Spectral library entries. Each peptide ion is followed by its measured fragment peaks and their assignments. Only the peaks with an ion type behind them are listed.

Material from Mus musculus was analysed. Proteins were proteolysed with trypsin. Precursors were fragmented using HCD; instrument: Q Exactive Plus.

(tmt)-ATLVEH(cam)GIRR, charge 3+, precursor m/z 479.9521
110.071 11 H immonium
112.087 24 R-NH3 immonium
157.108 17 y(1)-H2O
158.092 10 y(1)-NH3
175.118 100 y(1)
230.169 63 intact tag
273.211 9 a(1)
301.206 13 b(1)
339.691 11 y(5)-NH3 2+
348.205 18 y(5) 2+
402.254 24 b(2)
404.213 6 y(6)-NH3 2+
453.747 9 y(7)-NH3 2+
462.260 7 y(7) 2+
469.267 15 b(6) 2+
473.949 16 precursor-H2O 3+
474.278 81 precursor-NH3 3+
487.341 8 a(3)
497.777 9 b(7) 2+
515.337 27 b(3)
554.320 7 b(8) 2+
560.815 8 y(9)-NH3 2+
569.328 7 y(9) 2+
614.405 11 b(4)
623.855 5 b(9)-NH3 2+
632.370 12 b(9) 2+
743.447 8 b(5)
807.417 8 y(6)-NH3
Assignment confidence: probable

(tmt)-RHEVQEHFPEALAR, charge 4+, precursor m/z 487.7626
101.071 4 Q immonium
110.071 97 H immonium
120.081 100 F immonium
158.092 10 y(1)-NH3
175.118 40 y(1)
199.107 13 internal PE-CO
227.102 15 internal PE
229.129 13 y(2)-NH3
230.169 50 intact tag
298.139 16 internal PEA
326.689 11 b(3) 2+
328.689 19 y(6) 2+
359.241 5 y(3)
376.222 8 b(4) 2+
382.536 6 b(7) 3+
386.271 5 b(1)
430.276 31 y(4)
431.740 6 b(5)-NH3 2+
440.252 29 b(5) 2+
504.773 56 b(6) 2+
541.310 6 y(5)-H2O
573.302 26 b(7) 2+
656.370 44 y(6)
980.546 7 a(6)
1008.540 11 b(6)
Assignment confidence: confident

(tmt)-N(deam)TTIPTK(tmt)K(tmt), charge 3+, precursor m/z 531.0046
230.169 100 intact tag
345.196 75 b(1)
376.274 41 y(1)
418.247 8 a(2)
466.319 38 y(4) 2+
522.860 6 y(5) 2+
524.999 6 precursor-H2O 3+
547.289 7 b(3)
623.908 49 y(7) 2+
632.379 5 a(4)
660.376 9 b(4)
931.629 15 y(4)
Assignment confidence: probable